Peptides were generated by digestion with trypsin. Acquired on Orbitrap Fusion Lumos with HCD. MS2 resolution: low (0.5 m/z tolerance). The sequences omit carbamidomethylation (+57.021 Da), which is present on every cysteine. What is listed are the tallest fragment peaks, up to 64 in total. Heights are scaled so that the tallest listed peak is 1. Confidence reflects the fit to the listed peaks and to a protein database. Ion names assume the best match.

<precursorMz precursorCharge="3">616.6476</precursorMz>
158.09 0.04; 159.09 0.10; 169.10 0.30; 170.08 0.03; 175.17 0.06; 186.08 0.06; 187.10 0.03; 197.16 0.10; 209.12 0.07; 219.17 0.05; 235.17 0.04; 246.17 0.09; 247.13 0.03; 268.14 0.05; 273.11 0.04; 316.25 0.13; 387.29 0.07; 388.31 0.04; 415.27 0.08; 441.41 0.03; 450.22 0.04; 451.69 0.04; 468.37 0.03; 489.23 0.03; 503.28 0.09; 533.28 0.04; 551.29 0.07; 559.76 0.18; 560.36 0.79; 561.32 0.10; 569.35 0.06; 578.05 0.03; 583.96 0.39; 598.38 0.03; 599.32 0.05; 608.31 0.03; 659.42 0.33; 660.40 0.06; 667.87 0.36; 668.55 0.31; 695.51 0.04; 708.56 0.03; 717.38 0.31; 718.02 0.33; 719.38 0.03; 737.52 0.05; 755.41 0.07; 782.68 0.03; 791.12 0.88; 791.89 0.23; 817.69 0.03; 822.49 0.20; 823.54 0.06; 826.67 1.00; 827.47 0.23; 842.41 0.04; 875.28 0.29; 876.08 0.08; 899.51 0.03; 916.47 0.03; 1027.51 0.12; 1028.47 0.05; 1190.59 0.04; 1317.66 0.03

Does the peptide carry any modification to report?
The answer is no.

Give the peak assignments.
{"y1 +R": 175.17, "y5": 489.23, "y8++ +REQ": 451.69, "y10++ +SE": 559.76, "y12++ +TD": 667.87, "y13++ +V": 717.38, "y14++ +F": 791.12, "y15++ +A": 826.67, "y16++ +P": 875.28, "y16+++": 583.96, "b2 +VP": 197.16, "b3 +A": 268.14, "b4 +F": 415.27, "y1-NH3": 158.09, "y6-H2O": 599.32, "a2": 169.10}

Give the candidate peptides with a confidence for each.
1. VPAFVTDSEREQTVGGR [almost certain, 99%]

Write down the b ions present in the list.
b2, b3 and b4.

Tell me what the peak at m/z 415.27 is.
The peak at m/z 415.27 is assigned to b4, which represents the first 4 residues (VPAF), charge 1+.

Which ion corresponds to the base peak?
The signal at m/z 826.67 corresponds to y15++, namely the last 15 residues (AFVTDSEREQTVGGR), charge 2+.